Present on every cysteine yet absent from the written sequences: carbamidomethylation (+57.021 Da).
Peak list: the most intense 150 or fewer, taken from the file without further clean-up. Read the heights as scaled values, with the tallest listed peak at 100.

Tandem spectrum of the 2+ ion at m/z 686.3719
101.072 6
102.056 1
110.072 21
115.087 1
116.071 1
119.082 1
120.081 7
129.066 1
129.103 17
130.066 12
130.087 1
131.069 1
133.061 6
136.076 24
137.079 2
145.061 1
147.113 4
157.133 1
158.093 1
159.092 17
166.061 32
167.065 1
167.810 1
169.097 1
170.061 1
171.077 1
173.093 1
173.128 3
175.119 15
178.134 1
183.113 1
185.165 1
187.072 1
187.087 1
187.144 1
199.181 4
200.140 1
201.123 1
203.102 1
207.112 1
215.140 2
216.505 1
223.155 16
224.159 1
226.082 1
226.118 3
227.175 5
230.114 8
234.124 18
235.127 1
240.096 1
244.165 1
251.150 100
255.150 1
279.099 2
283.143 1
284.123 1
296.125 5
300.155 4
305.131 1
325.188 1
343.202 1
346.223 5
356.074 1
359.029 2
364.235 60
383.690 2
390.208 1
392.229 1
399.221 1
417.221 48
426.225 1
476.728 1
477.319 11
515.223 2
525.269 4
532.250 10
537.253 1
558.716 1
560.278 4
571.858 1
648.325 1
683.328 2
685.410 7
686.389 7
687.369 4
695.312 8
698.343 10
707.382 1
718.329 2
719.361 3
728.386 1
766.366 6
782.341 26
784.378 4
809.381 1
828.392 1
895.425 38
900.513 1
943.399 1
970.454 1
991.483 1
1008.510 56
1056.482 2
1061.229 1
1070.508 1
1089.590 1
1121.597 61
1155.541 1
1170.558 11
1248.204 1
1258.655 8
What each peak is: 147.11 y1, 1008.51 y8, 1121.60 y9, 1258.66 y10, 251.15 b2, 364.24 b3, 129.10 y1-H2O, 130.09 y1-NH3, 991.48 y8-NH3, 346.22 b3-H2O, 223.16 a2, 173.09 internal TA, 102.06 imm(E), 110.07 imm(H), 224.16 a2 isotope
Putative peptide: LHIM[+15.9949]TAEEKRK [90%]
Chemical formula: C58H102N18O18S
Theoretical neutral mass: 1370.7340 Da
Precursor mass error: -3.5 ppm
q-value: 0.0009
Measured neutral mass: 1370.729 Da

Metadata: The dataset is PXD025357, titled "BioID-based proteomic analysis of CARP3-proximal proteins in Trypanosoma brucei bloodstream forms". Species of origin: Trypanosoma brucei. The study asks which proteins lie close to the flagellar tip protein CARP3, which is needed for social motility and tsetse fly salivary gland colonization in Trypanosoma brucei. Protease: trypsin. Data were collected on Q Exactive. Where isotope peaks gave a fragment's charge, it was converted to its singly charged m/z.